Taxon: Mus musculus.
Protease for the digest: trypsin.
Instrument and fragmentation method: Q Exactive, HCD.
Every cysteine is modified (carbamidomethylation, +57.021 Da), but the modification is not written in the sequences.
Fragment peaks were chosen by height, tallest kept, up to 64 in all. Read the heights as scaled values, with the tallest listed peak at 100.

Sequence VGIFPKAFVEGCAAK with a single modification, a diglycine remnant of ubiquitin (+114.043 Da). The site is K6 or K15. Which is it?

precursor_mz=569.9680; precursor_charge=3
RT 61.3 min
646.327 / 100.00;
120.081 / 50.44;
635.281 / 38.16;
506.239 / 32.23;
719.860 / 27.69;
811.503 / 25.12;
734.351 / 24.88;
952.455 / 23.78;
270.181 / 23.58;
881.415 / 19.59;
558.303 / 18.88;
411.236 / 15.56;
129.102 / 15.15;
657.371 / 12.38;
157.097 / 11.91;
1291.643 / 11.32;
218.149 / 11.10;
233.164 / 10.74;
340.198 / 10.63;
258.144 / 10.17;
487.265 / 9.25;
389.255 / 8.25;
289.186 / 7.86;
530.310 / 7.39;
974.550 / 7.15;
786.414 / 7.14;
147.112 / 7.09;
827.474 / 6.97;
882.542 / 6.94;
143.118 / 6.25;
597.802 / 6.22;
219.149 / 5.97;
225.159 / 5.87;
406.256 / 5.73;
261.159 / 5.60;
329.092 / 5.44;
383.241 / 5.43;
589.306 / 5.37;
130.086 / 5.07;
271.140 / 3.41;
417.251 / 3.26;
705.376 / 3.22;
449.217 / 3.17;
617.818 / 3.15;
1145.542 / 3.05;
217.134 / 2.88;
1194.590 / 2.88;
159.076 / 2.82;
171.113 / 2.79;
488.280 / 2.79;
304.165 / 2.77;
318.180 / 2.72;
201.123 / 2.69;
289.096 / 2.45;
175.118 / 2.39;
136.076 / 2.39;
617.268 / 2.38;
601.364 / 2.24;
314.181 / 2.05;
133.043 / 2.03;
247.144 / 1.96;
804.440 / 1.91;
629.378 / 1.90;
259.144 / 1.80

The position is K6, as in VGIFPK(gg)AFVEGCAAK. y5 at 506.239, y6 at 635.281 and y7 at 734.351 can be matched with the modification on K6, but not with it on K15.

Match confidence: almost certain
Assigned peaks:
  120.081 Imm-F
  129.102 a2
  130.086 y1-NH3
  133.043 Imm-C(cam)
  143.118 internal-GI-CO
  147.112 y1
  157.097 b2
  171.113 internal-GI
  201.123 y2-NH3
  218.149 y2
  219.149 internal-FV-CO
  233.164 internal-IF-CO
  247.144 internal-FV
  261.159 internal-IF
  270.181 b3
  289.096 internal-GCA
  289.186 y3
  314.181 internal-K(gg)A
  318.180 internal-GIF
  340.198 internal-PK(gg)
  389.255 a4
  411.236 internal-PK(gg)A
  417.251 b4
  449.217 y4
  487.265 internal-FPK(gg)
  506.239 y5
  558.303 internal-FPK(gg)A
  597.802 y10^2
  617.268 y6-H2O
  635.281 y6
  646.327 y11^2
  657.371 internal-PK(gg)AFV
  719.860 y12^2
  734.351 y7
  786.414 internal-PK(gg)AFVE
  827.474 b7
  881.415 y8
  952.455 y9
  974.550 b8
  1194.590 y10
  1291.643 y11